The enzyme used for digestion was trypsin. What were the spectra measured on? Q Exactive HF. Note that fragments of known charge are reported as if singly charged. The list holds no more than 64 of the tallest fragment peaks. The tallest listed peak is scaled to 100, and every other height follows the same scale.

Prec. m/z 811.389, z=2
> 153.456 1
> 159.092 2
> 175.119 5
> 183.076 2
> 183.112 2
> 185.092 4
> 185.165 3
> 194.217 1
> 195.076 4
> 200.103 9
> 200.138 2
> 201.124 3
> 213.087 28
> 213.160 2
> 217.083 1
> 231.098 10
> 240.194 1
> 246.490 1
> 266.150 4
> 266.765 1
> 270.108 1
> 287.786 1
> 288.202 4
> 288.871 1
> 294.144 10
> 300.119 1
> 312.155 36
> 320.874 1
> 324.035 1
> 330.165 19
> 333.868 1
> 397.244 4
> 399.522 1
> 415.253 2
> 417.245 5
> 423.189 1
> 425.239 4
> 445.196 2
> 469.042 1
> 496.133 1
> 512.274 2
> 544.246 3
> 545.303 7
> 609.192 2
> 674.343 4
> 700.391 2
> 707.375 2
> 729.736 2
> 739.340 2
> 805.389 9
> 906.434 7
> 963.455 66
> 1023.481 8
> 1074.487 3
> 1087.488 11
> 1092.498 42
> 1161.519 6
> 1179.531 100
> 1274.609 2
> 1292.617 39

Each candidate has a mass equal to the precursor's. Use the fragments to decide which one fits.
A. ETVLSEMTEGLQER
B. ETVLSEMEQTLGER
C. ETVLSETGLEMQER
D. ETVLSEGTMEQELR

D, i.e. ETVLSEGTMEQELR. Match counts for b and y ions: 8 for A, 7 for B, 8 for C and 13 for D.

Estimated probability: 99%
Identified fragments: 175.119 is y1, 288.202 is y2, 417.245 is y3, 545.303 is y4, 674.343 is y5, 805.389 is y6, 906.434 is y7, 963.455 is y8, 1092.498 is y9, 1179.531 is y10, 1292.617 is y11, 231.098 is b2, 330.165 is b3, 1074.487 is y9-H2O, 1161.519 is y10-H2O, 1274.609 is y11-H2O, 213.087 is b2-H2O, 312.155 is b3-H2O, 425.239 is b4-H2O, 512.274 is b5-H2O, 183.112 is int. TV-H2O, 185.165 is int. VL-CO, 201.124 is int. TV, 213.160 is int. VL, 217.083 is int. SE